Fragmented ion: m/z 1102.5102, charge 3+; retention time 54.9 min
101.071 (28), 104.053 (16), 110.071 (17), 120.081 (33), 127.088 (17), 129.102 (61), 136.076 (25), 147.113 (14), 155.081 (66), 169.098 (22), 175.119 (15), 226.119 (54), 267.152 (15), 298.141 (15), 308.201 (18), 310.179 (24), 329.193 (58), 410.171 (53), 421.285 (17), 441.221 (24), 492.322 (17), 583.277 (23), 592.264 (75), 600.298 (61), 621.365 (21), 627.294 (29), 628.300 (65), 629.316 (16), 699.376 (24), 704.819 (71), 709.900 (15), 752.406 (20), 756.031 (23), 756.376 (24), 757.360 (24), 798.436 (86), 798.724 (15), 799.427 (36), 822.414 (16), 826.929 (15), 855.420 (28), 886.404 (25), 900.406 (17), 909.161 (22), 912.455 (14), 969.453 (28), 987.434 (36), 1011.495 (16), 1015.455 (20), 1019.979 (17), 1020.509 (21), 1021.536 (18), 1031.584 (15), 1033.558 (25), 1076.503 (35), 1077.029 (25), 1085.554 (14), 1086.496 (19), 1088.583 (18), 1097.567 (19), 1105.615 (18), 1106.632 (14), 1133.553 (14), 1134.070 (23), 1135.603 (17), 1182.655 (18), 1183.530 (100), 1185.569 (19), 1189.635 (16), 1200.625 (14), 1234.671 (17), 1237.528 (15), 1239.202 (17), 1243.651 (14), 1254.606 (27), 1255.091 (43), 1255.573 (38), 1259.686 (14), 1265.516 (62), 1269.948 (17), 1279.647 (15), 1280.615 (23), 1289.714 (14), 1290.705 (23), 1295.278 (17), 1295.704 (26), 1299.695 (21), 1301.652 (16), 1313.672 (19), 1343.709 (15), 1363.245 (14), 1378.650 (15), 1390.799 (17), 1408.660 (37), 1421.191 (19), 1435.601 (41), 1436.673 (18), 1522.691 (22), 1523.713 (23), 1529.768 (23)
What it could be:
* VVKEENVPPILAEMCMSGLYDSTGDWMYK, 90%
PTMs: none
Formula: C146H225N33O46S4
Monoisotopic mass: 3304.5164 Da
Mass error: -2.3 ppm
Intensity explained: 20%
Backbone bonds with an ion: 13 of 28
Source protein: Glutaminase (glsA, B2UL96)
Protein positions: 228-256
Order taken from the database: V1-N6, P8-I10, L11-E13, M14-C15, M16-S17, G18-L19, Y20-D21, T23-D25
Assignments:
ion	m/z
imm(M)	104.053
y1-H2O	129.102
imm(Y)	136.076
y1	147.113
y2	310.179
y3	441.221
y4	627.294
b6	699.376
b13++	709.900
b7	798.436
b15++	826.929
y7	900.406
y8	987.434
b10-NH3	1088.583
b10	1105.615
y10	1265.516
y12	1435.601

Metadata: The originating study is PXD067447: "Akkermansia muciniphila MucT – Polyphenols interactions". Source species: Akkermansia muciniphila ATCC BAA-835. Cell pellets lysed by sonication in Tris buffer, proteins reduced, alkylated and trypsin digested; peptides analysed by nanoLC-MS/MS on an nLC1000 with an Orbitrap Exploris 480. Sample conditions: strain: MucT (ATCC BAA-835); material: cells; medium: basal medium; treatment: vehicle control; time: 21 h. Digestion: trypsin. The spectra come from Orbitrap Exploris 480, and fragmentation was by HCD.